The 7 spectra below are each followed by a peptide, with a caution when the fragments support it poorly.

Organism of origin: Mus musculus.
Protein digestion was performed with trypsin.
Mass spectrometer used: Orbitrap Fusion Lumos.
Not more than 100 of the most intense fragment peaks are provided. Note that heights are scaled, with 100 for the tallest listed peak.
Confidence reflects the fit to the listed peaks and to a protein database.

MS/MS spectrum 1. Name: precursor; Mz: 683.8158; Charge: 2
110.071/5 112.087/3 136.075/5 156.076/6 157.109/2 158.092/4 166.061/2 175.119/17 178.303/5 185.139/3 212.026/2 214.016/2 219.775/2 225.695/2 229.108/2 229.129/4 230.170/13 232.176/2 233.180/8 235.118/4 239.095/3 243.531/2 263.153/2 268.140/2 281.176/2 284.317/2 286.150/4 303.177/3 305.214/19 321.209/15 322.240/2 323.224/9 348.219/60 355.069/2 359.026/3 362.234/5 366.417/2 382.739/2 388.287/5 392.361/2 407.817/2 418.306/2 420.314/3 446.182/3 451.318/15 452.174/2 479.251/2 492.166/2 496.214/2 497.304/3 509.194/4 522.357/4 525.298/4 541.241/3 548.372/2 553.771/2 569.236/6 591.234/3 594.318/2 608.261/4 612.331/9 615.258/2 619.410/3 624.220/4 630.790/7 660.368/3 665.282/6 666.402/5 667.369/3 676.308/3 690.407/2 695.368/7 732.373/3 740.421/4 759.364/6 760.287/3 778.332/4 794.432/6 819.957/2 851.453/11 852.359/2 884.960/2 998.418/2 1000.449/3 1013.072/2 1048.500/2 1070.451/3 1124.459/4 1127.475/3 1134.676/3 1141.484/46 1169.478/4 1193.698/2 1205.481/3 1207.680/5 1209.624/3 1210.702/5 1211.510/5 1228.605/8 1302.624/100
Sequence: [+304.2071]-GYSM[+15.9949]VGC[+45.9877]QR (0.90)
What each peak is: imm(R-NH3) = 112.087 | imm(Y) = 136.075 | y1-H2O = 157.109 | y1-NH3 = 158.092 | y1 = 175.119 | y2-NH3 = 286.150 | y2 = 303.177 | tag ion = 305.214 | b1 = 362.234 | y3 = 452.174 | y4-NH3 = 492.166 | a2 = 497.304 | y4 = 509.194 | b2 = 525.298 | y5-NH3 = 591.234 | b3-H2O = 594.318 | y5 = 608.261 | b3 = 612.331 | b4-CH4SO = 695.368 | b4 = 759.364 | y7-CH4SO = 778.332 | b5-CH4SO = 794.432 | b6-CH4SO = 851.453 | b7-CH4SO = 1000.449

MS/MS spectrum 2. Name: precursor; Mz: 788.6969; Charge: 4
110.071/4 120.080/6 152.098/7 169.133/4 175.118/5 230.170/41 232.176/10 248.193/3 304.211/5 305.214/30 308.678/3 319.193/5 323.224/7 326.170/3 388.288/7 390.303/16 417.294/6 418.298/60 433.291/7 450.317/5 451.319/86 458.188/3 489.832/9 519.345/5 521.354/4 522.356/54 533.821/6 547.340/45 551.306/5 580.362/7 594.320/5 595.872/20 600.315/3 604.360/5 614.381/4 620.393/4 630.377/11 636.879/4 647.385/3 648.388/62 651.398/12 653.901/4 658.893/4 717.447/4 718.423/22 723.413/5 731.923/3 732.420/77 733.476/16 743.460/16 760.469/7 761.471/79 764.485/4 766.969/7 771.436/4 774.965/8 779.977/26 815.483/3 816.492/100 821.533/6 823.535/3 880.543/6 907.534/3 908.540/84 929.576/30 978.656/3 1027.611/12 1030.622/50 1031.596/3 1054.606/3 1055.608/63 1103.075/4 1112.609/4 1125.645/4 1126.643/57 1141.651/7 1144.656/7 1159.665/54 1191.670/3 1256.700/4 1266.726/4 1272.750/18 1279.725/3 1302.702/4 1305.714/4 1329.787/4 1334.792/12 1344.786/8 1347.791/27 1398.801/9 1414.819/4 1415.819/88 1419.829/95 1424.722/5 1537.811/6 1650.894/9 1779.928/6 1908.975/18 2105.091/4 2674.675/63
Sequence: (tmtpro)-AW(diox)RHPDEPVLLEEPVVLALAEK(tmtpro) (0.35)
What each peak is: imm(H) = 110.071 | tag ion = 305.214 | y1 = 451.319 | y2 = 580.362 | b2 = 594.320 | y3 = 651.398 | y4 = 764.485 | y20^2 = 1279.725 | b9 = 1424.722 | b10 = 1537.811 | b11 = 1650.894 | b12 = 1779.928 | b13 = 1908.975 | b15 = 2105.091

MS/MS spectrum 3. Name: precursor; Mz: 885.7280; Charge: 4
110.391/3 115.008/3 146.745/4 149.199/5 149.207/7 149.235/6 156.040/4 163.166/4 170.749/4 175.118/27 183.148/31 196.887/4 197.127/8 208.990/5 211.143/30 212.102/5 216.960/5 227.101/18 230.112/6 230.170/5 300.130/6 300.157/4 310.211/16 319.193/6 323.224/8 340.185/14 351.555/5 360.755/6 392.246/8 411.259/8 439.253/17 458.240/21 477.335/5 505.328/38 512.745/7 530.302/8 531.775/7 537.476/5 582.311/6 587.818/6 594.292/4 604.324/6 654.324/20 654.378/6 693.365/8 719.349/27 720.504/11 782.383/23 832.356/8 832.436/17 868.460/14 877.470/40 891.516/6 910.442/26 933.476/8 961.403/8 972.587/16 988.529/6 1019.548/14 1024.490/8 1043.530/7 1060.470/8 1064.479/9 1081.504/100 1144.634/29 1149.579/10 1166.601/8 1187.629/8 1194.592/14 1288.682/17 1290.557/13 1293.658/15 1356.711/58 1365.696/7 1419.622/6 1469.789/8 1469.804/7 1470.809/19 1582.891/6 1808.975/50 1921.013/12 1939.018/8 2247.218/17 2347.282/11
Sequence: [+304.2071]-SIC[+45.9877]QQNGIVPIVEPEILPDGDHDLK[+304.2071]R (0.90)
What each peak is: y1 = 175.118 | PI-CO internal = 183.148 | VP internal = 197.127 | PI internal = 211.143 | EP internal = 227.101 | QNG internal = 300.130 | IVP internal = 310.211 | PEI internal = 340.185 | y3^2 = 360.755 | b1 = 392.246 | PIVE internal = 439.253 | a2 = 477.335 | b2 = 505.328 | b3 = 654.324 | y3 = 720.504 | b4 = 782.383 | b5 = 910.442 | y5 = 972.587 | b6 = 1024.490 | b7-NH3 = 1064.479 | b7 = 1081.504 | y7 = 1144.634 | a8 = 1166.601 | b8 = 1194.592 | b9 = 1293.658 | y9 = 1356.711 | y10 = 1469.804 | y11 = 1582.891 | y13 = 1808.975 | y17 = 2247.218

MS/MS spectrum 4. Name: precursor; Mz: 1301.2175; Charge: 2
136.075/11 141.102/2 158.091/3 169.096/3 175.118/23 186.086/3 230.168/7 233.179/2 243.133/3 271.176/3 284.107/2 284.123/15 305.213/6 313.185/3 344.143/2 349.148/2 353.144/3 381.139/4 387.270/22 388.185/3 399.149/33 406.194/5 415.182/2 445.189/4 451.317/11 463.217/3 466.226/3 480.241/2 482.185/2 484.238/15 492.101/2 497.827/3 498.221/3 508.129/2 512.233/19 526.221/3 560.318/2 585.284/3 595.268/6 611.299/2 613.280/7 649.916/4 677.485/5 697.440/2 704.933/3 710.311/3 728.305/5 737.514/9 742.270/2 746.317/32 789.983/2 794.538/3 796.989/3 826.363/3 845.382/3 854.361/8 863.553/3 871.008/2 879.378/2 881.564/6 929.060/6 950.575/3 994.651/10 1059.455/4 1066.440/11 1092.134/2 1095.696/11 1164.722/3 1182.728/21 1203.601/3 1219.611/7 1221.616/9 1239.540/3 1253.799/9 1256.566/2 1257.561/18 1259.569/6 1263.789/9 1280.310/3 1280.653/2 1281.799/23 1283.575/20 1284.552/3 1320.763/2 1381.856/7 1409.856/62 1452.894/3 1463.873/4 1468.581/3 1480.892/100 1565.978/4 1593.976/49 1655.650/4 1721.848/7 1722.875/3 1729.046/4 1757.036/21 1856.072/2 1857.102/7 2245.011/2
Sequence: (tmtpro)-K(tmtpro)GSITSVQAIYVPADDLTD (0.99)
What each peak is: imm(Y) = 136.075 | PA-CO internal = 141.102 | PA internal = 169.096 | PAD internal = 284.123 | tag ion = 305.213 | QAI internal = 313.185 | DDL internal = 344.143 | PADD internal = 399.149 | ADDL internal = 415.182 | y4-H2O = 445.189 | PADDL internal = 512.233 | PADDLT internal = 613.280 | y7-H2O = 728.305 | b1 = 737.514 | y7 = 746.317 | b2 = 794.538 | y8 = 845.382 | b3-H2O = 863.553 | b3 = 881.564 | b4 = 994.651 | b5 = 1095.696 | b6-H2O = 1164.722 | b6 = 1182.728 | a7 = 1253.799 | b7-H2O = 1263.789 | b7 = 1281.799 | a8 = 1381.856 | b8 = 1409.856 | a9 = 1452.894 | b9-NH3 = 1463.873 | b9 = 1480.892 | a10 = 1565.978 | b10 = 1593.976 | a11 = 1729.046 | b11 = 1757.036

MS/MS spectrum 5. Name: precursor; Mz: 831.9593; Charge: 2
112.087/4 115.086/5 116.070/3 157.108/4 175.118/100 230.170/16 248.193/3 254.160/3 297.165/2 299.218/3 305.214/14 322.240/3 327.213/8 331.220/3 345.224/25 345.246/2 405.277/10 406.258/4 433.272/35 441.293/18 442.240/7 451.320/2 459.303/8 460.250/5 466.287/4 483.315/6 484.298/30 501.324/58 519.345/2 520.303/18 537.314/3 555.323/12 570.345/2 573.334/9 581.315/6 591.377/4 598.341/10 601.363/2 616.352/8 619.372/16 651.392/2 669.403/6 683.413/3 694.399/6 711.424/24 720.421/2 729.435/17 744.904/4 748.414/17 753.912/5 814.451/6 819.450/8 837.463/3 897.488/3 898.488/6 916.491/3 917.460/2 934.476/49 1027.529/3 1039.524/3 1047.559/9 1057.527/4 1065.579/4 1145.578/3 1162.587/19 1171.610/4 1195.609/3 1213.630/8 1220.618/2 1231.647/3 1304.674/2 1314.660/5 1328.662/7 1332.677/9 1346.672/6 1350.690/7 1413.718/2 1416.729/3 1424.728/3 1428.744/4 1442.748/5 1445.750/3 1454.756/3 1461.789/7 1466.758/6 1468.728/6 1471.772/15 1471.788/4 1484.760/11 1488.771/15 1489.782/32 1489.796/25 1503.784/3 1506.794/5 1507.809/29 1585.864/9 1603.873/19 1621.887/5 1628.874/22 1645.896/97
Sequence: (tmtpro)-QSVEADIN(deam)GLRR (0.99)
What each peak is: imm(R-NH3) = 112.087 | y1-H2O = 157.108 | y1 = 175.118 | tag ion = 305.214 | GLR internal = 327.213 | y2 = 331.220 | a1 = 405.277 | b1 = 433.272 | N(deam)GLR internal = 442.240 | y4-H2O = 483.315 | y4-NH3 = 484.298 | y4 = 501.324 | b2 = 520.303 | a3 = 591.377 | b3-H2O = 601.363 | y5 = 616.352 | b3 = 619.372 | a4 = 720.421 | y6 = 729.435 | b11^2 = 744.904 | b4 = 748.414 | b5 = 819.450 | y8-H2O = 897.488 | b6-NH3 = 917.460 | b6 = 934.476 | b7 = 1047.559 | b8 = 1162.587 | b11-NH3 = 1471.772

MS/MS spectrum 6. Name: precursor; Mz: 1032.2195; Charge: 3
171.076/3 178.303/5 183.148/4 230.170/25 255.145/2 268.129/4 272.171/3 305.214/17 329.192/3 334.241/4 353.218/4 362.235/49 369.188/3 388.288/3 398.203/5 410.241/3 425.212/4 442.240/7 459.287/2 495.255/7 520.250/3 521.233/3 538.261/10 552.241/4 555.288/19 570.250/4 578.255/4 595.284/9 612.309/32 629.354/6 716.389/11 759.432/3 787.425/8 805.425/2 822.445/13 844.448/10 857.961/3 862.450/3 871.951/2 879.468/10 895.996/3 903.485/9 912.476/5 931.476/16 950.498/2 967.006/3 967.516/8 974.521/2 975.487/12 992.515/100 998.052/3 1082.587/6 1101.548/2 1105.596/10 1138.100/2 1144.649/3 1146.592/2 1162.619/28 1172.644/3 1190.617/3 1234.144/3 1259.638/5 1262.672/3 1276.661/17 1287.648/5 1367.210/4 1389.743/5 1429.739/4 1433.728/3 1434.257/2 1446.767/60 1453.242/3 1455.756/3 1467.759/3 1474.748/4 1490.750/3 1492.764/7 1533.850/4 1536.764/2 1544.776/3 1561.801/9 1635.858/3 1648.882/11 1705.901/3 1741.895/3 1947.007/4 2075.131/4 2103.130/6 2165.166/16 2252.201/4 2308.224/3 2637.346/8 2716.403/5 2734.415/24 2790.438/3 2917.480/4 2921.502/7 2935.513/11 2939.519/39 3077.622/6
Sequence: (tmtpro)-GPP(ox)GSAGSP(ox)GK(tmtpro)DGLNGLP(ox)GPIGP(ox)P(ox)GPR (0.75)
What each peak is: P(ox)G internal = 171.076 | y2-NH3 = 255.145 | PP(ox)G internal = 268.129 | y2 = 272.171 | tag ion = 305.214 | y3 = 329.192 | a1 = 334.241 | b1 = 362.235 | NGLP(ox) internal = 398.203 | y4-NH3 = 425.212 | y4 = 442.240 | b2 = 459.287 | y5-NH3 = 538.261 | y5 = 555.288 | y6-NH3 = 595.284 | y6 = 612.309 | b4 = 629.354 | b5 = 716.389 | a6 = 759.432 | b6 = 787.425 | y8-NH3 = 805.425 | y8 = 822.445 | b7 = 844.448 | y9 = 879.468 | a8 = 903.485 | b8 = 931.476 | y10-NH3 = 975.487 | y10 = 992.515 | y19^2 = 1082.587 | b10 = 1101.548 | y11 = 1105.596 | y12 = 1162.619 | y13-NH3 = 1259.638 | y13 = 1276.661 | y26^2 = 1367.210 | y14 = 1389.743 | y15-NH3 = 1429.739 | y15 = 1446.767 | b11 = 1533.850 | y16-NH3 = 1544.776 | y16 = 1561.801 | b12 = 1648.882 | b13 = 1705.901 | a17 = 2075.131 | b17 = 2103.130 | y21 = 2308.224 | y26-NH3 = 2716.403

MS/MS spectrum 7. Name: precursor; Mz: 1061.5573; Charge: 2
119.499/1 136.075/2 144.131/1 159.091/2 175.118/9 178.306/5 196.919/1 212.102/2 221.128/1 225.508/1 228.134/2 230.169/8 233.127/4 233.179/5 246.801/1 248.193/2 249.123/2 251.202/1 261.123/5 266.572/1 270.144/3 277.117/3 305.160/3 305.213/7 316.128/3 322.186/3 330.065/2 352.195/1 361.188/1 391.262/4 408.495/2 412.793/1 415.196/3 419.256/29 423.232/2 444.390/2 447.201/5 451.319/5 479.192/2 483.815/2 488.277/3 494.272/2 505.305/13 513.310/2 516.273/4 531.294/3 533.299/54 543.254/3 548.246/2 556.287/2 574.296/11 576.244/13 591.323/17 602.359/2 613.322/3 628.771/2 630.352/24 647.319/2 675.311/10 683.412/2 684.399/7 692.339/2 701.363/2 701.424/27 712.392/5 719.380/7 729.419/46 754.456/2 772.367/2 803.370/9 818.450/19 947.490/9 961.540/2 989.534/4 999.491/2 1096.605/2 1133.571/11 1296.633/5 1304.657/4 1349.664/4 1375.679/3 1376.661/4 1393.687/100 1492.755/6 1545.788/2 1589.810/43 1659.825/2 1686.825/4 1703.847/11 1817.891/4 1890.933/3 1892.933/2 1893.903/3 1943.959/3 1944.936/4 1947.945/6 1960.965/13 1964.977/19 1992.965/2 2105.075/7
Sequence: (tmtpro)-NNPVPYWEVQPATFR (0.99)
What each peak is: imm(Y) = 136.075 | imm(W) = 159.091 | y1 = 175.118 | NP internal = 212.102 | TF-CO internal = 221.128 | VQ internal = 228.134 | PY-CO internal = 233.127 | TF internal = 249.123 | PY internal = 261.123 | PAT internal = 270.144 | y2-NH3 = 305.160 | tag ion = 305.213 | WE internal = 316.128 | y2 = 322.186 | a1 = 391.262 | WEV internal = 415.196 | b1 = 419.256 | y3 = 423.232 | PYW internal = 447.201 | YWE internal = 479.192 | y4 = 494.272 | a2 = 505.305 | b2-NH3 = 516.273 | b2 = 533.299 | WEVQ internal = 543.254 | y5-NH3 = 574.296 | PYWE internal = 576.244 | y5 = 591.323 | a3 = 602.359 | b3-NH3 = 613.322 | b3 = 630.352 | PYWEV internal = 675.311 | a4 = 701.424 | b4-NH3 = 712.392 | y6 = 719.380 | b4 = 729.419 | PVPYWE internal = 772.367 | PYWEVQ internal = 803.370 | y7 = 818.450 | y8 = 947.490 | a6 = 961.540 | b6 = 989.534 | y9 = 1133.571 | y10 = 1296.633 | b8 = 1304.657 | y11-H2O = 1375.679 | y11-NH3 = 1376.661 | y11 = 1393.687 | y12 = 1492.755 | y13 = 1589.810 | y14-NH3 = 1686.825 | y14 = 1703.847